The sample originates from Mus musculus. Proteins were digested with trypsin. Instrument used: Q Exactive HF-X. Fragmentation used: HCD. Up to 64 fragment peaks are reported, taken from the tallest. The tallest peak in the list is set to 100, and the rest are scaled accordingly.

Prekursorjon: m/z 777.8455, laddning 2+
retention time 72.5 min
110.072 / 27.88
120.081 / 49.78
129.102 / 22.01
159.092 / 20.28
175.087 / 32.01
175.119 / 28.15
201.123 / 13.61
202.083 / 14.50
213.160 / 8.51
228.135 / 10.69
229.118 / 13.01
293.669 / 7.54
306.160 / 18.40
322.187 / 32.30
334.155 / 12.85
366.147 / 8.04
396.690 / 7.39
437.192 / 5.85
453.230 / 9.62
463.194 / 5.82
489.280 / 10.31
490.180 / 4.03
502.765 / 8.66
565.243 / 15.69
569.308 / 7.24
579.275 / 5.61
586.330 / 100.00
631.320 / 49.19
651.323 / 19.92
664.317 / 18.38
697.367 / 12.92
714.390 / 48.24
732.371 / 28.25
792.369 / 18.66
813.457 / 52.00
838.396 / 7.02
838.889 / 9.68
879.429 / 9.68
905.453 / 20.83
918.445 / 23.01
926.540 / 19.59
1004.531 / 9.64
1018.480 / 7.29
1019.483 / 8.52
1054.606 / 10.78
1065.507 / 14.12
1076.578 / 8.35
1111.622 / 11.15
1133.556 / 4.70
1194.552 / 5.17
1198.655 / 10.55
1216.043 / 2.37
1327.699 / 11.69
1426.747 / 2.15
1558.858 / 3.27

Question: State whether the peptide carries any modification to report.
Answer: None.

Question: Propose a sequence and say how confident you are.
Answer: SSGEEFWTPPDFR, probability 0.99

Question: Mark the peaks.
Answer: {"120.081": "immonium F", "159.092": "immonium W", "175.119": "y1", "322.187": "y2", "490.180": "b5", "631.320": "y5", "732.371": "y6", "918.445": "y7", "1065.507": "y8", "1194.552": "y9"}

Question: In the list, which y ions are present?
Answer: y1, y2, y5, y6, y7, y8 and y9.

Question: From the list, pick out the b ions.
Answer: b5.

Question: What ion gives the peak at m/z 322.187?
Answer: The peak at m/z 322.187 belongs to y2, i.e. the last 2 residues (FR), charge 1+.